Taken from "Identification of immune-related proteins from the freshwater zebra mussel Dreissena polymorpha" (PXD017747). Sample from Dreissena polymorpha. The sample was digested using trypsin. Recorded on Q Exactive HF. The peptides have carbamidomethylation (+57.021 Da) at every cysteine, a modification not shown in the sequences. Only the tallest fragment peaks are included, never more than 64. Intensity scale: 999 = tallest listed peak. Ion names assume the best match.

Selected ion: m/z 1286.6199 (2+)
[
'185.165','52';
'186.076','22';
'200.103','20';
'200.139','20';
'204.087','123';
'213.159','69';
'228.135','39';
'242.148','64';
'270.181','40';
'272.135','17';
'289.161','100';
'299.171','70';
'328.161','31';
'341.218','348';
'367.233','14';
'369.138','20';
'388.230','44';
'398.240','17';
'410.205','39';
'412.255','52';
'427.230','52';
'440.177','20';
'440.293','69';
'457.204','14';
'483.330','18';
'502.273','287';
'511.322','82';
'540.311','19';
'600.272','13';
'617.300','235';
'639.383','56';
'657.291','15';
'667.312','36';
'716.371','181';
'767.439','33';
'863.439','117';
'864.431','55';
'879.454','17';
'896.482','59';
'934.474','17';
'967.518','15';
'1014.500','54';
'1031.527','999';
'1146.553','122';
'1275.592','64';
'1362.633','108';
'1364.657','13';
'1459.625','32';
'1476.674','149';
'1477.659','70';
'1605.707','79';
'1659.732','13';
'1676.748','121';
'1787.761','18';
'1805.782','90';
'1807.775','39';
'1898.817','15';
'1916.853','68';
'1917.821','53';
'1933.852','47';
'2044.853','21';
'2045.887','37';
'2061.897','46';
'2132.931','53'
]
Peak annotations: 289.161 -> y2 +NR, 388.230 -> y3 +V, 502.273 -> y4 +N, 617.300 -> y5 +D, 716.371 -> y6 +V, 863.439 -> y7 +F, 934.474 -> y8 +A, 1031.527 -> y9 +P, 1146.553 -> y10 +D, 1275.592 -> y11 +E, 1362.633 -> y12 +S, 1476.674 -> y13 +N, 1605.707 -> y14 +E, 1676.748 -> y15 +A, 1805.782 -> y16 +E, 1933.852 -> y17 +Q, 2061.897 -> y18 +Q, 2132.931 -> y19 +A, 213.159 -> b2 +VL, 341.218 -> b3 +Q, 511.322 -> b5 +VA, 639.383 -> b6 +Q, 767.439 -> b7 +Q, 896.482 -> b8 +E, 967.518 -> b9 +A, 272.135 -> y2-NH3, 600.272 -> y5-NH3, 1014.500 -> y9-NH3, 1659.732 -> y15-NH3, 1787.761 -> y16-H2O, 879.454 -> b8-NH3, 185.165 -> a2, 483.330 -> a5, 200.103 -> internal-AQ, 200.139 -> internal-QV-CO, 228.135 -> internal-QV, 242.148 -> internal-LQ, 299.171 -> internal-QVA, 328.161 -> internal-AQQ, 412.255 -> internal-LQVA, 427.230 -> internal-QVAQ, 457.204 -> internal-AQQE
Possible peptides:
1. VLQVAQQEAENSEDPAFVDNVNR, firm, 99%
Formula: C108H170N32O41
Matched intensity: 83%
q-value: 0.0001
Protein match: Vinculin (DPMN_012852, A0A9D4N7T8)
Position in protein: 637-659
Taxon: Dreissena polymorpha
Order taken from the database: V1-L2, N22-R23